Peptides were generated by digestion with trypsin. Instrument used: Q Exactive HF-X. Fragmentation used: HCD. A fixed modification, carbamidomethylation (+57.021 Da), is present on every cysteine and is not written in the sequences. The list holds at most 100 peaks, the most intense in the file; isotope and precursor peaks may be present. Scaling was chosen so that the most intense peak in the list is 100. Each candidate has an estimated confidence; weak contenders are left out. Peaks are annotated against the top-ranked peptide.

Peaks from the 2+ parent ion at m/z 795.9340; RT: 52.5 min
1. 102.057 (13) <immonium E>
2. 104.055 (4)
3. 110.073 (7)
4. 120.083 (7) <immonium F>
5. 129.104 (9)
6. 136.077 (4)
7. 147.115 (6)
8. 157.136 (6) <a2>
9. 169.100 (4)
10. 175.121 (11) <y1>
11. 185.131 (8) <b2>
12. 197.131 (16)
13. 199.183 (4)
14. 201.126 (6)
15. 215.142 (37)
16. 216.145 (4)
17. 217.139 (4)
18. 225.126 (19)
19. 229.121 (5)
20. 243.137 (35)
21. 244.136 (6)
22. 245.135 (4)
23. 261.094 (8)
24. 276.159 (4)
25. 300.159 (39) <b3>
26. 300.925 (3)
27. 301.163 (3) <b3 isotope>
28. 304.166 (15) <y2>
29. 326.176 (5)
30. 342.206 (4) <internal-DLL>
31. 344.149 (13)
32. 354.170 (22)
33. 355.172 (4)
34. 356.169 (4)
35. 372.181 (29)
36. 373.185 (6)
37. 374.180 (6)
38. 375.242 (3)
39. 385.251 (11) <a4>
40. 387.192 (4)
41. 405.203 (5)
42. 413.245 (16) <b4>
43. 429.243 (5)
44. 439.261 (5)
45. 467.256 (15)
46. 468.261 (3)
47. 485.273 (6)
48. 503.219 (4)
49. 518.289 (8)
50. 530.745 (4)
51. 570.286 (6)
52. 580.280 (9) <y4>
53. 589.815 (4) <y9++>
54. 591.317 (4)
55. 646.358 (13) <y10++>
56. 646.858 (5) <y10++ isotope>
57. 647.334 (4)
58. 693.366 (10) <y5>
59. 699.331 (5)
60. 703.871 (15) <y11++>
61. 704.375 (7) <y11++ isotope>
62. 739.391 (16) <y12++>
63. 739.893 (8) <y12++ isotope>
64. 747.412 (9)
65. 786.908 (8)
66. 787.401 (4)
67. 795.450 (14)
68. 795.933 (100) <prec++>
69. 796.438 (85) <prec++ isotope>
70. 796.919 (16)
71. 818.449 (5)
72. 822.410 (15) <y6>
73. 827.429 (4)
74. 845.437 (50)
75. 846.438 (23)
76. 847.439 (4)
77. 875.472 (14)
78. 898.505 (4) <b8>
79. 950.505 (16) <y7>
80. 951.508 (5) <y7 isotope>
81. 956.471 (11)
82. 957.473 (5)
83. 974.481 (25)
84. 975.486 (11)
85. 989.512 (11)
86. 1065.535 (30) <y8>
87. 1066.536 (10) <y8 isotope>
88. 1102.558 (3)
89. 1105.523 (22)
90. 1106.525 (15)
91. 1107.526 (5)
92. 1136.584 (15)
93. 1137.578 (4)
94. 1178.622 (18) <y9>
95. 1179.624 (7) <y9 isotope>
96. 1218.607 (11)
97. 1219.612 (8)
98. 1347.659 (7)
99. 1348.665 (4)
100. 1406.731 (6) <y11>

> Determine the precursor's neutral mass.
The m/z less the proton mass (1.00728), all multiplied by 2, is 1589.853 Da.

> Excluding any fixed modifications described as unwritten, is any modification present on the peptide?
Modifications to report: none.

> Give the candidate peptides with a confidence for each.
1) IADLLDKEIFEER 99%
Likely also present: ELELMEPTELEEK, charge 2, m/z 795.39; its peaks: 147.115: y1; 243.137: b2; 276.159: y2; 372.181: b3; 405.203: y3; 518.289: y4; 647.334: y5; 845.437: y7; 974.481: y8; 1105.523: y9; 1218.607: y10; 1347.659: y11